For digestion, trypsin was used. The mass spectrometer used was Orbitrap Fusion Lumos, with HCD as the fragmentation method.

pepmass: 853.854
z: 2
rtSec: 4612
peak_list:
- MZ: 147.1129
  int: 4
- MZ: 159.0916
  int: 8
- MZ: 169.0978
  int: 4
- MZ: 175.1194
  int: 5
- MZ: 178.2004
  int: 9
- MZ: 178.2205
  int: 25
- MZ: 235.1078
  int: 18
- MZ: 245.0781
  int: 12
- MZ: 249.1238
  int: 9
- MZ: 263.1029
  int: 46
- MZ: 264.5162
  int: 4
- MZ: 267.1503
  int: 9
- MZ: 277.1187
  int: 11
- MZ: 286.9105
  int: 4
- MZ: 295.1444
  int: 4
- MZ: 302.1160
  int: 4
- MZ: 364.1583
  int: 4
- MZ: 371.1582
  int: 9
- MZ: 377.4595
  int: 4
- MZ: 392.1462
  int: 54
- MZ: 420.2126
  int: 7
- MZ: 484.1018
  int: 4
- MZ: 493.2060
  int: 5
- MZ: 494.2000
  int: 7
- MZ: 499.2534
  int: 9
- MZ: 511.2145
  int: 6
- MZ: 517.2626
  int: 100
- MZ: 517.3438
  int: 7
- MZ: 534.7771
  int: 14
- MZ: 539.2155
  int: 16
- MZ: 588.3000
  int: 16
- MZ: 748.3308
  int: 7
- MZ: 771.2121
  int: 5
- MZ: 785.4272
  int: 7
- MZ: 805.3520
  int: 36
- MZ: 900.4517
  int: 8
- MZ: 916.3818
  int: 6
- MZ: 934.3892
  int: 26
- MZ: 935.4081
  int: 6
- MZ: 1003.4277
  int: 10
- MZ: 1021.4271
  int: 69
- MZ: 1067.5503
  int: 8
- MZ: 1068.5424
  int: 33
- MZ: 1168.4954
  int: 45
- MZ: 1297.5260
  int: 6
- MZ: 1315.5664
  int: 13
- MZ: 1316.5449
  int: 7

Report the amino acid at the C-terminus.
Lysine (K)

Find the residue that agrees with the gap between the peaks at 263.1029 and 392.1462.
The spacing of 129.0433 matches glutamate (E), whose residue mass is 129.0426.

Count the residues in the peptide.
It has 15 residues.

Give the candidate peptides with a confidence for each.
FDEFFSEGC(cam)APGSEK
Assignment confidence: 0.99
Competing matches: -

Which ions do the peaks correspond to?
147.1129 → y1
420.2126 → y4
517.2626 → y5
588.3000 → y6
748.3308 → y7
805.3520 → y8
934.3892 → y9
1021.4271 → y10
511.2145 → y10²⁺
1168.4954 → y11
1315.5664 → y12
263.1029 → b2
392.1462 → b3
539.2155 → b4
499.2534 → y5-H2O
916.3818 → y9-H2O
235.1078 → a2
169.0978 → int. AP
245.0781 → int. DE
249.1238 → int. EF-CO
267.1503 → int. FF-CO
277.1187 → int. EF
295.1444 → int. FF
371.1582 → int. PGSE

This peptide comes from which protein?
Serotransferrin (TF, F7DHR8), residues 495 to 509 (other genes whose proteins hold it: 1).

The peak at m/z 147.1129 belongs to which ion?
That's y1 at m/z 147.1129, in other words the last residue (K), charge 1+.

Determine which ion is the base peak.
Assignment for m/z 517.2626: y5, i.e. the last 5 residues (PGSEK), charge 1+.

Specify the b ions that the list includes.
b2, b3 and b4.